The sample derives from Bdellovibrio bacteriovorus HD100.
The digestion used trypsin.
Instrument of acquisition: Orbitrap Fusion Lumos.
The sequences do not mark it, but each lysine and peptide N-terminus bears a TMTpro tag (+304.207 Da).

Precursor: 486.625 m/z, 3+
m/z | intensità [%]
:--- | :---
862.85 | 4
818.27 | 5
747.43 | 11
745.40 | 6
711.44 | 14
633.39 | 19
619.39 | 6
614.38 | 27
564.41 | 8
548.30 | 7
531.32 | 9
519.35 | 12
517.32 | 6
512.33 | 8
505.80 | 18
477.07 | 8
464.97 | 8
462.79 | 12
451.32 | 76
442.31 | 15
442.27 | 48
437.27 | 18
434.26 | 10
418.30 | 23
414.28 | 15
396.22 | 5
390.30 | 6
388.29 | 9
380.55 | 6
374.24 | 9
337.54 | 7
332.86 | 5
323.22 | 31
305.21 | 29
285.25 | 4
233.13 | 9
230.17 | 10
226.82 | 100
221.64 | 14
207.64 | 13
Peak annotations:
305.21,intact tag
390.30,a1+
418.30,b1+
451.32,y1+
519.35,b2+
614.38,y2+
633.39,b3+
711.44,y3+
747.43,b4+
Leading candidate: LTNNPYK
ID confidence: 98%
Modifications: only the fixed ones; Formula: C54[13C]14H110N12[15N]4O18; Theoretical neutral mass: 1456.8535 Da; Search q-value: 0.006; Protein: Protein-arginine deiminase C-terminal domain-containing protein (Bd1936, Q6MLS0); Location: 175-181; Observed mass: 1456.853 Da